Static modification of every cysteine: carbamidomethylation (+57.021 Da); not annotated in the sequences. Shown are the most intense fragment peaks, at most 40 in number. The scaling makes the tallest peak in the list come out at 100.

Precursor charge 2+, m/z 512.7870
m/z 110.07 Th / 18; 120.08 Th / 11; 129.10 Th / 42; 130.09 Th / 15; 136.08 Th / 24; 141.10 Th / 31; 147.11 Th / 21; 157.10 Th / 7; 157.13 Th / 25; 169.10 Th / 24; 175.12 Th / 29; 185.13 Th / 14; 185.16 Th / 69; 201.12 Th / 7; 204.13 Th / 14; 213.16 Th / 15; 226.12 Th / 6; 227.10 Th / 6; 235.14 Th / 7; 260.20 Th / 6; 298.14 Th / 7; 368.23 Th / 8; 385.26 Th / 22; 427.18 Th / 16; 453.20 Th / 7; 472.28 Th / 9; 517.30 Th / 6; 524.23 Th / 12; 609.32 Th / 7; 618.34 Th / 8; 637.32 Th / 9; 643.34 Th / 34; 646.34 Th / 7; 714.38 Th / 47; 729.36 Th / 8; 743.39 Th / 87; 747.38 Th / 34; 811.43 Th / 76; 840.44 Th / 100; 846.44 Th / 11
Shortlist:
- IAPPEEALGK - 0.99
Modifications: none | Precursor mass error: -0.6 ppm | Measured neutral mass: 1023.559 Da
What each peak is: 840.44 [y8] | 743.39 [y7] | 129.10 [y1-H2O] | 157.13 [a2] | 147.11 [y1] | 427.18 [int(PEEA)] | 130.09 [y1-NH3] | 185.13 [b2] | 204.13 [y2] | 524.23 [int(PPEEA)] | 637.32 [b6] | 609.32 [a6] | 646.34 [y6] | 453.20 [int(PPEE)] | 517.30 [y5]

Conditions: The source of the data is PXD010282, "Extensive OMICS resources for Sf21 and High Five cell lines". Species in the dataset: Spodoptera frugiperda and Trichoplusia ni. Sample details: strain: Sf21; material: cells; extract: tryptic peptides, high pH reversed-phase prefractionated; method: MaxQuant Andromeda peak list, HCD FTMS. enzyme=trypsin. Fragments with a clear isotope pattern were recalculated as singly charged ions.